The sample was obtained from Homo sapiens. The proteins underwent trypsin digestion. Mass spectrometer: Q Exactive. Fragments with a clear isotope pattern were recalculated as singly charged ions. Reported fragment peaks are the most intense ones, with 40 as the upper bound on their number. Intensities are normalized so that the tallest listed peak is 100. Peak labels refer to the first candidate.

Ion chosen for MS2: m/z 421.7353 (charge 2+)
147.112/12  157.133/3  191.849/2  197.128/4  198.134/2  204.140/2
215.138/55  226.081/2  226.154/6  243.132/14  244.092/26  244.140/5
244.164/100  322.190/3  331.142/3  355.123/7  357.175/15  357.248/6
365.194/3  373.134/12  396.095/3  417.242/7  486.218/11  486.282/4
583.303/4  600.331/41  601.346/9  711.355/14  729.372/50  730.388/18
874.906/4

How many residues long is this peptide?
7 amino acid residues.

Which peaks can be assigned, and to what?
* 147.112 = y1
* 244.164 = y2
* 357.248 = y3
* 600.331 = y5
* 729.372 = y6
* 365.194 = y6++
* 243.132 = b2
* 357.175 = b3
* 486.218 = b4
* 226.154 = y2-H2O
* 583.303 = y5-NH3
* 215.138 = a2
* 226.081 = internal EN-H2O
* 244.092 = internal EN
* 355.123 = internal ENE-H2O
* 373.134 = internal ENE

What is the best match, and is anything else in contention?
* LENEIPK [0.99]

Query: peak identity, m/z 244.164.
Ion: y2. m/z: 244.164. Corresponds to the last 2 residues (PK), charge 1+.

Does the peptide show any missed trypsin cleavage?
No site was missed.

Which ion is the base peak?
m/z: 244.164 | Ion: y2 | Description: the last 2 residues (PK), charge 1+